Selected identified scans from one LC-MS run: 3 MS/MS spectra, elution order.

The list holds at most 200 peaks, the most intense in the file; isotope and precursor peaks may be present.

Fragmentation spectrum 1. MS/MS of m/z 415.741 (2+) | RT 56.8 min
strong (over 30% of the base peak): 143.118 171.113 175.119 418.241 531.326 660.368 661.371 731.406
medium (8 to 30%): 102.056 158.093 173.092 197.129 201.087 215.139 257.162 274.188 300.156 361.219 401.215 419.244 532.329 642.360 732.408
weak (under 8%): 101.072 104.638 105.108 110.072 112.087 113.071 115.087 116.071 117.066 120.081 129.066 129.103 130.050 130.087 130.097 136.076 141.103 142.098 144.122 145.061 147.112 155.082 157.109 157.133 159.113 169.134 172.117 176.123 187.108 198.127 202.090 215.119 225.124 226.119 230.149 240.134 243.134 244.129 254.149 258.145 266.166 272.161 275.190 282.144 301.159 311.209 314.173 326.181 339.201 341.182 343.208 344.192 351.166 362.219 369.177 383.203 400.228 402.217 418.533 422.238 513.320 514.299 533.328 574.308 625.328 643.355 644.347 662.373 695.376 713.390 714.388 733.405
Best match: VAEIGSVR
Confidence: very strong, 99%
Elemental formula: C35H63N11O12
Monoisotopic mass: 829.4658 Da
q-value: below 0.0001
Peaks accounted for: 143.118 [a2], 418.241 [y4], 660.368 [y6], 171.113 [b2], 531.326 [y5], 731.406 [y7], 175.119 [y1], 661.371 [y6 isotope], 732.408 [y7 isotope], 300.156 [b3], 201.087 [int. AE], 532.329 [y5 isotope], 102.056 [immonium E], 419.244 [y4 isotope], 642.360 [y6-H2O], 401.215 [y4-NH3], 215.139 [int. EI-CO], 173.092 [int. AE-CO], 158.093 [y1-NH3], 257.162 [y2-NH3], 361.219 [y3], 274.188 [y2], 225.124 [int. EI-H2O], 172.117 [b2 isotope], 144.122 [a2 isotope], 226.119 [int. GSV-H2O], 514.299 [y5-NH3], 159.113 [int. SV-CO], 713.390 [y7-H2O], 272.161 [a3], 344.192 [y3-NH3], 187.108 [int. SV], 117.066 [int. GS-CO], 112.087 [immonium R-NH3], 662.373 [y6 2nd isotope], 400.228 [y4-H2O], 301.159 [b3 isotope], 282.144 [b3-H2O], 314.173 [int. AEI], 176.123 [y1 isotope], 258.145 [int. IGS], 240.134 [int. IGS-H2O], 714.388 [y7-H2O isotope], 244.129 [int. GSV], 243.134 [int. EI], 513.320 [y5-H2O], 733.405 [y7 2nd isotope], 145.061 [int. GS], 343.208 [y3-H2O], 202.090 [int. AE isotope], 533.328 [y5 2nd isotope], 266.166 [y5++], 402.217 [y4-NH3 isotope], 157.109 [y1-H2O], 275.190 [y2 isotope]

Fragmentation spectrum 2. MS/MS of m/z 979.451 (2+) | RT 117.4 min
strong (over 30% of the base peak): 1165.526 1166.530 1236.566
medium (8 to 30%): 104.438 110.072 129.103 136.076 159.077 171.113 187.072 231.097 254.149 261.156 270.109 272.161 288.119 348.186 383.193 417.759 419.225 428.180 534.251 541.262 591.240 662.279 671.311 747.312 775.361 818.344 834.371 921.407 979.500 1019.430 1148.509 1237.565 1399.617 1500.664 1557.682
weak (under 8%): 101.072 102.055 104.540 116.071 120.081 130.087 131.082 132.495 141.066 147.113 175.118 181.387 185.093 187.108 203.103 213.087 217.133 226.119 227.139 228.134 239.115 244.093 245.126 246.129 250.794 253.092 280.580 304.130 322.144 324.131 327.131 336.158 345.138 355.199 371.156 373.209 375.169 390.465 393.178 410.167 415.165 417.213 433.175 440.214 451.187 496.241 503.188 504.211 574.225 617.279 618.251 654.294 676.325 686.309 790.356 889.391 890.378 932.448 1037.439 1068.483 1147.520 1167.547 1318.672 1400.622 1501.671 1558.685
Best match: IGTEGTYAPFSYHDASNK
Confidence: very strong, 99%
Elemental formula: C87H124N22O30
Monoisotopic mass: 1956.8854 Da
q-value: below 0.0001
Peaks accounted for: 1165.526 [y10], 1166.530 [y10 isotope], 1236.566 [y11], 1399.617 [y12], 671.311 [y6], 136.076 [immonium Y], 747.312 [int. PFSYHD], 110.072 [immonium H], 129.103 [y1-H2O], 171.113 [b2], 270.109 [int. GTE-H2O], 921.407 [y8], 288.119 [int. GTE], 254.149 [b3-H2O], 383.193 [b4-H2O], 1148.509 [y10-NH3], 419.225 [y4], 534.251 [y5], 1237.565 [y11 isotope], 231.097 [int. TE], 159.077 [int. GT], 834.371 [y7], 775.361 [b8-H2O], 1557.682 [y14], 272.161 [b3], 541.262 [b6-H2O], 261.156 [y2], 1500.664 [y13], 187.072 [int. EG], 348.186 [y3], 1147.520 [y10-H2O], 147.113 [y1], 1558.685 [y14 isotope], 1400.622 [y12 isotope], 120.081 [immonium F], 440.214 [b5-H2O], 1068.483 [y9], 213.087 [int. TE-H2O], 102.055 [immonium E], 336.158 [int. TYA], 141.066 [int. GT-H2O], 345.138 [int. GTEG], 1501.671 [y13 isotope], 130.087 [y1-NH3], 393.178 [int. GTYA], 324.131 [int. HDA], 253.092 [int. HD], 131.082 [int. GT-CO], 503.188 [int. SYHD], 203.103 [int. TE-CO]

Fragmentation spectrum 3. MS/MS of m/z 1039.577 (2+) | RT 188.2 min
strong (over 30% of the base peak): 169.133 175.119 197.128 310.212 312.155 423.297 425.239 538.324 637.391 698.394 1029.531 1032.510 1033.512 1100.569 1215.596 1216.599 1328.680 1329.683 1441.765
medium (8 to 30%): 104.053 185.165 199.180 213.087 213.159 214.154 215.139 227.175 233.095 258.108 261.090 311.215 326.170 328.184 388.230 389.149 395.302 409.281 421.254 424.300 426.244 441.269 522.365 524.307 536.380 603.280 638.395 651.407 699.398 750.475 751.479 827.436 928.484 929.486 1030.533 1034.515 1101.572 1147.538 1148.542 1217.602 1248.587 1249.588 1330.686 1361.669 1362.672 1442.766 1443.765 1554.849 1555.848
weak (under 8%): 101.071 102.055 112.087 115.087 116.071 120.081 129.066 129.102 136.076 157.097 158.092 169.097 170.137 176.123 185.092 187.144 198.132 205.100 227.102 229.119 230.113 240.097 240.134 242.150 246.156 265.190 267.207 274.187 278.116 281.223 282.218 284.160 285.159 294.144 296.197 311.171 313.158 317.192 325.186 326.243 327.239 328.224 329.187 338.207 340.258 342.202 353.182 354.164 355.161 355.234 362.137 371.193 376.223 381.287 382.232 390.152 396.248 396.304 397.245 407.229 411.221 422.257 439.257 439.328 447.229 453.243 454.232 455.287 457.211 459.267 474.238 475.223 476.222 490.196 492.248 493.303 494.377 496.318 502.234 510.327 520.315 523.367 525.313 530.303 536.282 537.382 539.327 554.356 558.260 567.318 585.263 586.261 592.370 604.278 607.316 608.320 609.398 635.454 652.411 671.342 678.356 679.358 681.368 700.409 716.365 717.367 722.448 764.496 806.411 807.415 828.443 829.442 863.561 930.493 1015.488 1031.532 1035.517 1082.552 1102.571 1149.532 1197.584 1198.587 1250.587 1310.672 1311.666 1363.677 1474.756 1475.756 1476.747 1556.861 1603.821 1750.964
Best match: VLDPVLIIDATTEPAAAAAAR
Confidence: very strong, 99%
Elemental formula: C92H156N24O30
Monoisotopic mass: 2077.1419 Da
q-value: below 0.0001
Peaks accounted for: 310.212 [int. PVL], 197.128 [int. PV], 1328.680 [y14], 698.394 [y8], 1215.596 [y13], 169.133 [int. PV-CO], 1100.569 [y12], 425.239 [b4], 1329.683 [y14 isotope], 1441.765 [y15], 423.297 [int. PVLI], 637.391 [b6], 312.155 [int. DPV], 1216.599 [y13 isotope], 1029.531 [y11], 175.119 [y1], 524.307 [b5], 1442.766 [y15 isotope], 928.484 [y10], 750.475 [b7], 213.159 [b2], 699.398 [y8 isotope], 1101.572 [y12 isotope], 651.407 [int. PVLIID], 328.184 [b3], 1554.849 [y16], 827.436 [y9], 185.165 [a2], 1030.533 [y11 isotope], 227.175 [int. LI], 311.215 [int. PVL isotope], 1330.686 [y14 2nd isotope], 1555.848 [y16 isotope], 638.395 [b6 isotope], 929.486 [y10 isotope], 213.087 [int. DP], 199.180 [int. LI-CO], 1443.765 [y15 2nd isotope], 1217.602 [y13 2nd isotope], 326.170 [int. LDP], 536.380 [int. PVLII], 424.300 [int. PVLI isotope], 426.244 [b4 isotope], 751.479 [b7 isotope], 388.230 [y4], 397.245 [a4], 459.267 [y5], 326.243 [int. VLI], 525.313 [b5 isotope], 317.192 [y3], 198.132 [int. PV isotope], 681.368 [y8-NH3], 1102.571 [y12 2nd isotope], 828.443 [y9 isotope], 313.158 [int. DPV isotope], 652.411 [int. PVLIID isotope], 185.092 [int. DP-CO], 329.187 [b3 isotope], 246.156 [y2], 530.303 [y6], 1556.861 [y16 2nd isotope], 1031.532 [y11 2nd isotope], 1310.672 [y14-H2O], 453.243 [int. PAAAAA], 609.398 [a6], 455.287 [int. LIID], 1197.584 [y13-H2O], 170.137 [int. PV-CO isotope], 342.202 [int. IID], 311.171 [int. PAAA], 1311.666 [y14-H2O isotope], 240.134 [int. PAA], 227.102 [int. EP], 863.561 [b8], 1198.587 [y13-H2O isotope], 158.092 [y1-NH3], 340.258 [int. LII], 169.097 [int. PA], 1750.964 [y18], 229.119 [int. LD], 1082.552 [y12-H2O], 537.382 [int. PVLII isotope], 407.229 [b4-H2O], 829.442 [y9 2nd isotope], 439.328 [int. VLII], 176.123 [y1 isotope], 102.055 [immonium E], 112.087 [immonium R-NH3]
Probable co-eluting peptide: LTMEQLLTDPEQAADFVR/2 at m/z 1039.02, with 215.139 [b2], 274.187 [y2], 421.254 [y3], 475.223 [b4], 536.282 [y4], 603.280 [b5], 607.316 [y5], 678.356 [y6], 716.365 [b6], 806.411 [y7], 930.493 [b8], 1032.510 [y9], 1147.538 [y10], 1248.587 [y11], 1361.669 [y12], 1474.756 [y13]

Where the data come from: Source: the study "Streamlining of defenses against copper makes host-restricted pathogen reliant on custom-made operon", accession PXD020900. Source species: Bordetella bronchiseptica. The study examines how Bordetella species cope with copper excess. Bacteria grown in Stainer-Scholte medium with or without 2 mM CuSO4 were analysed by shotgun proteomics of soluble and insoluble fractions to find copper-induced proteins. The sample: material: cells; medium: Stainer-Scholte medium. The digestion used trypsin. Acquisition instrument: Q Exactive.